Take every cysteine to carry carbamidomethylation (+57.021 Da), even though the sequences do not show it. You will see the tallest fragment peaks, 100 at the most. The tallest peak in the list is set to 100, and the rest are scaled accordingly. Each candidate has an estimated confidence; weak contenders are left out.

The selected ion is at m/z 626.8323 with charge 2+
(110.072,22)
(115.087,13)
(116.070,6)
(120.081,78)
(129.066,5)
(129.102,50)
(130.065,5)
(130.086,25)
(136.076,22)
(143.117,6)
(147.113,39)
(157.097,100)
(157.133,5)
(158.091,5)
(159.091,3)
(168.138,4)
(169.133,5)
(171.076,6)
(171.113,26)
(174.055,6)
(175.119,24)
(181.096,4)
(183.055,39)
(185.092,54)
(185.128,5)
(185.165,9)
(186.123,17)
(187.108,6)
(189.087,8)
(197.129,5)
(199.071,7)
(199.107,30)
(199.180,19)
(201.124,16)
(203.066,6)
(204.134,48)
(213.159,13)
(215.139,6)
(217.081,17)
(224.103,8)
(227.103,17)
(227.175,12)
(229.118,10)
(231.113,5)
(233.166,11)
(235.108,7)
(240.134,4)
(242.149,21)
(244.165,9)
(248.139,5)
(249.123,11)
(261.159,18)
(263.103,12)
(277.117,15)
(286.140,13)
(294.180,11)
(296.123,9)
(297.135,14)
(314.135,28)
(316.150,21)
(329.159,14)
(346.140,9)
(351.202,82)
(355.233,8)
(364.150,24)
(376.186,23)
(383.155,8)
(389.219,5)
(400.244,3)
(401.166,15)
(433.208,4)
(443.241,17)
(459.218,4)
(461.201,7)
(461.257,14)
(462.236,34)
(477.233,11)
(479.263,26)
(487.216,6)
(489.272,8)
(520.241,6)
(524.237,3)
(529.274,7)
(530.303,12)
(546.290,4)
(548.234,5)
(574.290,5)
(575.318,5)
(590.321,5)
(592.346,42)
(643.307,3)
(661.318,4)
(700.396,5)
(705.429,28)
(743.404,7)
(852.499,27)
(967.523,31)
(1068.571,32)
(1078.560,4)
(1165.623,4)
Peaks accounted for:
y(1)+ +K: 147.11
y(2)+ +G: 204.13
y(3)+ +F: 351.20
y(4)+ +Q: 479.26
y(5)+ +L: 592.35
y(6)+ +L: 705.43
y(7)+ +F: 852.50
y(8)+ +D: 967.52
y(9)+ +T: 1068.57
y(10)+ +P: 1165.62
b(2)+ +SP: 185.09
b(3)+ +T: 286.14
b(4)+ +D: 401.17
b(5)+ +F: 548.23
b(6)+ +L: 661.32
y(1)-H2O+: 129.10
y(1)-NH3+: 130.09
y(2)-H2O+: 186.12
y(2)-NH3+: 187.11
y(4)-NH3+: 462.24
y(5)-NH3+: 575.32
b(4)-H2O+: 383.16
b(6)-H2O+: 643.31
a(2)+: 157.10
a(5)+: 520.24
internal PT-CO: 171.11
internal PT-H2O: 181.10
internal TD-CO: 189.09
internal TD-H2O: 199.07
internal PT: 199.11
internal LL-CO: 199.18
internal TD: 217.08
internal LL: 227.18
internal FL-CO: 233.17
internal DF-CO: 235.11
internal LQ: 242.15
internal FL: 261.16
internal DF: 263.10
internal PTD-H2O: 296.12
internal PTD: 314.14
internal TDF-H2O: 346.14
internal LLQ: 355.23
internal TDF: 364.15
internal DFL: 376.19
internal LQF: 389.22
internal PTDF: 461.20
internal TDFL: 477.23
internal DFLL: 489.27
internal PTDFL: 574.29
imm(F): 120.08
Candidates, best first: {"SPTDFLLQFGK": "secure"}
Monoisotopic mass: 1251.6499 Da
Error: +0.1 ppm
Explained intensity: 70%
Cleavages seen: 10 of 10
Neutral mass: 1251.650 Da

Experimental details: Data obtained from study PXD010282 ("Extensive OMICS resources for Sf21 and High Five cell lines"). Species listed for the study: Spodoptera frugiperda and Trichoplusia ni. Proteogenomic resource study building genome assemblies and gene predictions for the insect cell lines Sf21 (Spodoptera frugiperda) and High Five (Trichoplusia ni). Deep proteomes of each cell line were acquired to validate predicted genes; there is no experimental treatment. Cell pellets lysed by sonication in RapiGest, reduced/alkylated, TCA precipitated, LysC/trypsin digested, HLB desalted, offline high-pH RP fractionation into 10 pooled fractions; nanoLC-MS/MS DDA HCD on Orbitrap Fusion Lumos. Sample details: strain: Sf21; material: cells; extract: tryptic peptides, high pH reversed-phase prefractionated; method: MaxQuant Andromeda peak list, HCD FTMS. The protease used was trypsin. Note that fragments of known charge are reported as if singly charged.